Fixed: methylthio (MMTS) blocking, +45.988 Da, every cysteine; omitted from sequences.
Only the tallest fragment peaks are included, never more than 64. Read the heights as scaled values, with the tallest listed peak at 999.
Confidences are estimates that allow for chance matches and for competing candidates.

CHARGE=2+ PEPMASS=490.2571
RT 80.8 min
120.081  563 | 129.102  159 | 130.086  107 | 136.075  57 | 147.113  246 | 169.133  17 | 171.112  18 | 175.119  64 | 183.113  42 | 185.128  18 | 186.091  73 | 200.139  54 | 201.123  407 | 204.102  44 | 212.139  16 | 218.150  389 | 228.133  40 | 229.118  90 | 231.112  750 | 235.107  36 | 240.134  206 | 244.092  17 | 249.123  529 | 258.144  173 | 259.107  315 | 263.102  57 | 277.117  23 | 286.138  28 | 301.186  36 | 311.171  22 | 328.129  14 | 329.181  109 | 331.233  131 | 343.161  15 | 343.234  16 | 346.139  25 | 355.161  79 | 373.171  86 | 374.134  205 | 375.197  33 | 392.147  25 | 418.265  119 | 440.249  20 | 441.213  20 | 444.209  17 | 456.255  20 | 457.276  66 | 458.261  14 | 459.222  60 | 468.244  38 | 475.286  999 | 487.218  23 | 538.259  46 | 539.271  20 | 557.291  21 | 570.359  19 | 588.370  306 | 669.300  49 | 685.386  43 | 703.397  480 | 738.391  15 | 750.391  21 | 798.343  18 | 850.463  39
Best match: EFDLGSLAK 50%; EFDIGSLAK 50%
Precursor neutral mass: 978.500 Da
Fragment assignments for the first candidate:
imm. F: 120.081
y1-H2O+: 129.102
y1-NH3+: 130.086
y1+: 147.113
int(LG): 171.112
int(LA): 185.128
y2-H2O+: 200.139
y2-NH3+: 201.123
y2+: 218.150
int(DL): 229.118
int(FD-CO): 235.107
int(LGS-H2O): 240.134
a2+: 249.123
int(LGS): 258.144
b2-H2O+: 259.107
int(FD): 263.102
b2+: 277.117
int(DLG): 286.138
int(GSLA): 329.181
y3+: 331.233
int(DLGS): 373.171
b3-H2O+: 374.134
b3+: 392.147
y4+: 418.265
y5-H2O+: 457.276
y5-NH3+: 458.261
y5+: 475.286
b4-H2O+: 487.218
y6-H2O+: 570.359
y6+: 588.370
y7-H2O+: 685.386
y7+: 703.397
y8+: 850.463

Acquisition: Organism: Marchantia polymorpha. The protease used was trypsin. Mass spectrometer Orbitrap Exploris 480, fragmentation HCD.